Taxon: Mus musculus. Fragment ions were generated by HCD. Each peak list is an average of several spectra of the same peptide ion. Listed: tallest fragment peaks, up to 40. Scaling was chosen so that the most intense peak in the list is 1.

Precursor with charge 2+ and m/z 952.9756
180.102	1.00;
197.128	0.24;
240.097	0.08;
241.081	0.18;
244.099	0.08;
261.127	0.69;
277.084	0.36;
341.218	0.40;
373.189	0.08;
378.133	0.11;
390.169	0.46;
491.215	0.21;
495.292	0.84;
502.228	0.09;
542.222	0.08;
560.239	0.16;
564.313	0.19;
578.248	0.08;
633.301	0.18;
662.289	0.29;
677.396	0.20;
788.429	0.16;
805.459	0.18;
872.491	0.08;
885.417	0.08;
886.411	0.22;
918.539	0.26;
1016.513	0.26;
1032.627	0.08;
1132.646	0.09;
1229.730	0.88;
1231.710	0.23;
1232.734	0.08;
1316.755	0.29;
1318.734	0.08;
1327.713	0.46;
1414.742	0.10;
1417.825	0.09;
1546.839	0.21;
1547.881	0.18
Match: IM(+15.99)ETSPTLLQIS(+79.97)PGPPK
Estimated confidence: near certain, 99%
PTMs: oxidation on M2 and phosphorylation on S12
Elemental formula: C81H138N19O29PS
Monoisotopic mass: 1903.9366 Da
Matched intensity: 72%
From protein: Rab11 family-interacting protein 5 (Rab11fip5, Q8R361)
Residues: 629-645
Species: Mus musculus
Peaks accounted for: 1229.730 is y12-H3PO4+, 495.292 is y5+, 261.127 is b2+, 1327.713 is y12+, 390.169 is b3+, 341.218 is y3+, 277.084 is M(+15.99)E internal, 662.289 is y6+, 1316.755 is y13-H3PO4+, 918.539 is y9-H3PO4+, 1016.513 is y9+, 197.128 is b2-CH4SO+, 886.411 is y8-NH3+, 491.215 is b4+, 1546.839 is y15-H3PO4+, 677.396 is y7-H3PO4+, 564.313 is y6-H3PO4+, 805.459 is y8-H3PO4+, 560.239 is b5-H2O+, 378.133 is M(+15.99)ET internal, 1414.742 is y13+, 885.417 is y8-H2O+, 578.248 is b5+